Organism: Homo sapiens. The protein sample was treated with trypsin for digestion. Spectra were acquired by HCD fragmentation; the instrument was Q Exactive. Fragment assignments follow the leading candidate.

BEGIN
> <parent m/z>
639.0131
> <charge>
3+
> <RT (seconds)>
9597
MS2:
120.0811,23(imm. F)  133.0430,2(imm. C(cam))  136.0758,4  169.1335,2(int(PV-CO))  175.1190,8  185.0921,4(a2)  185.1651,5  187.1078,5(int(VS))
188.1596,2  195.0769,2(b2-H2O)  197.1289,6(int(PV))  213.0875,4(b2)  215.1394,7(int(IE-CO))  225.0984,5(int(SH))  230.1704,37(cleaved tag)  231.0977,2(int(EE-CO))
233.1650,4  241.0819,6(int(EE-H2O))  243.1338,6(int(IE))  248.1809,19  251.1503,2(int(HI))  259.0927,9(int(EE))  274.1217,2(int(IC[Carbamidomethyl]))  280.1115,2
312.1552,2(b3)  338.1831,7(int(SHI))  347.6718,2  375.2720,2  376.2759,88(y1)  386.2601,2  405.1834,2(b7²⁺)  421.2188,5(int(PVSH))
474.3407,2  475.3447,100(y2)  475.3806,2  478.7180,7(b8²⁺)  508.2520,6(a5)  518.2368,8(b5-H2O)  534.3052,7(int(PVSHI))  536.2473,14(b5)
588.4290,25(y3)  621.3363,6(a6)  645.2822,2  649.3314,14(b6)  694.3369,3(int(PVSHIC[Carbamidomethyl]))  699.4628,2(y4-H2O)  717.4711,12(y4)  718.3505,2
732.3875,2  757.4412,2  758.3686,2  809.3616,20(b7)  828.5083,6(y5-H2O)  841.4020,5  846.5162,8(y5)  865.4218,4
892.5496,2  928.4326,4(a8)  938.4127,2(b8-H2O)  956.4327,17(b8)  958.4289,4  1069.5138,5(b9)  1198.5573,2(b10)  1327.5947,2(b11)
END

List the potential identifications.
DPVSHIC[Carbamidomethyl]FIEEIVK[TMT6plex] (0.99)

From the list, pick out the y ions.
y1, y2, y3, y4 and y5.

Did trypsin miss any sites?
There are none.

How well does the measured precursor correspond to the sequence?
That is an error of +2.7 ppm, since the calculated m/z is 639.0114.

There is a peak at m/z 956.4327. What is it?
The annotation at m/z 956.4327 is b8, which stands for the first 8 residues (DPVSHICF), charge 1+.